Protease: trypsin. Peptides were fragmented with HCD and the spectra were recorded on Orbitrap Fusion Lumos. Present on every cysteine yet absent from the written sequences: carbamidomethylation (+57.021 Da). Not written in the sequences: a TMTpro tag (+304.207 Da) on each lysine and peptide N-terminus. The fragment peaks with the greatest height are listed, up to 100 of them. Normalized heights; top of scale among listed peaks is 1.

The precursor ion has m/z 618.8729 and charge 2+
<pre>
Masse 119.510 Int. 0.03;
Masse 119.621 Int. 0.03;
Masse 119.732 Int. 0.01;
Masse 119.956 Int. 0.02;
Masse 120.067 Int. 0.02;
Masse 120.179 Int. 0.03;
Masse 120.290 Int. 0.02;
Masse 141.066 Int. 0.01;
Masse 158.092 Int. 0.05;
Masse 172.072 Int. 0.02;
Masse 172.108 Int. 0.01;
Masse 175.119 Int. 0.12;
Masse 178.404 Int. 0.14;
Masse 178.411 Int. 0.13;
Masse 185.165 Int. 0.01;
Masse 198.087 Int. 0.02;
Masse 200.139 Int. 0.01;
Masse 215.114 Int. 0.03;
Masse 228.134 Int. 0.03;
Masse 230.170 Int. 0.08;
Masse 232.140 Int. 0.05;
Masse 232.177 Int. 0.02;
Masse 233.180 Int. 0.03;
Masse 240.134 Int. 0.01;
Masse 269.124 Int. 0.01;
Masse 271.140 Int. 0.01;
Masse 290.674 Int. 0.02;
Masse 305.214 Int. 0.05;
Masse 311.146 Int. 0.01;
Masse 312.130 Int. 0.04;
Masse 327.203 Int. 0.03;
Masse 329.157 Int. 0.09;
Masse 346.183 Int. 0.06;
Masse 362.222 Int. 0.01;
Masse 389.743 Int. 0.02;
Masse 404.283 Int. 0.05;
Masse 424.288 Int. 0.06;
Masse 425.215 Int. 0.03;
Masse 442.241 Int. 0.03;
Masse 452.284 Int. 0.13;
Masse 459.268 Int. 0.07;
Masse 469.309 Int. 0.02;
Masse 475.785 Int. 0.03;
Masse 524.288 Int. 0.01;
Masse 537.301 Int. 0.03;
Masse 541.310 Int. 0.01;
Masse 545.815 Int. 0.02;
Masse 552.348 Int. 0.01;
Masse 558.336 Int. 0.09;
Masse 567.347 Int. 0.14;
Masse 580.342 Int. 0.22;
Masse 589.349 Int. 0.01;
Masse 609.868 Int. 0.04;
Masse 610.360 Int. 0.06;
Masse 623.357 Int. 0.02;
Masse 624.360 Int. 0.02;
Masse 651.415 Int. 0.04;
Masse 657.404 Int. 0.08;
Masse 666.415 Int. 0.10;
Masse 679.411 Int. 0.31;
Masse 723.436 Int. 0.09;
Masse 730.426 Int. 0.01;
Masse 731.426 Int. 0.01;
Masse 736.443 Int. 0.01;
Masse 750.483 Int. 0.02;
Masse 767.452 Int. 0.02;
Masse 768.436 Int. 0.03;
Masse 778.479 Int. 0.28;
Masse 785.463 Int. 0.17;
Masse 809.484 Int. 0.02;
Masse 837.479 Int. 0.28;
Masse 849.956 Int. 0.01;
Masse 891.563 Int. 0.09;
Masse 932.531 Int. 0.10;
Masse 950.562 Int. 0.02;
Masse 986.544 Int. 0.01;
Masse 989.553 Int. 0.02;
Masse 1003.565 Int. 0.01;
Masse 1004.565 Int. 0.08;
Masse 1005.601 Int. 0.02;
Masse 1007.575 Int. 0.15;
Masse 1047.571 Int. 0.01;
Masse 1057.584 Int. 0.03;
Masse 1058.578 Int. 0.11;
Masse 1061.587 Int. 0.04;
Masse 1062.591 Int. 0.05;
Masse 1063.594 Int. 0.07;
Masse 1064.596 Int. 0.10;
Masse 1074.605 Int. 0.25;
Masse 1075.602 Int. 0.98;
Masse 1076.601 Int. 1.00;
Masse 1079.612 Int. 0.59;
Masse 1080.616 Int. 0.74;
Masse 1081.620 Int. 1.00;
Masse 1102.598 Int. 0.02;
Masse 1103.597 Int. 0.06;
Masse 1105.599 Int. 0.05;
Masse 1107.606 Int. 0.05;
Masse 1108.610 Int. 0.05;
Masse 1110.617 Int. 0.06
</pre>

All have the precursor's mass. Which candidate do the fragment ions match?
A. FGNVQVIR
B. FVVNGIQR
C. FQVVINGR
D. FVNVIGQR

(C)

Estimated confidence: 99%
Fragment assignments: y1 = 175.119 | y2 = 232.140 | y3 = 346.183 | y4 = 459.268 | y5 = 558.336 | y6 = 657.404 | y7 = 785.463 | b1 = 452.284 | b2 = 580.342 | b3 = 679.411 | b4 = 778.479 | b5 = 891.563 | b6 = 1005.601 | y1-NH3 = 158.092 | y2-NH3 = 215.114 | y3-NH3 = 329.157 | y4-NH3 = 442.241 | y5-NH3 = 541.310 | y7-NH3 = 768.436 | a1 = 424.288 | a2 = 552.348 | a3 = 651.415 | a4 = 750.483 | precursor-H2O^2 = 609.868 | precursor-NH3^2 = 610.360 | int(QVV) = 327.203 | tag ion = 305.214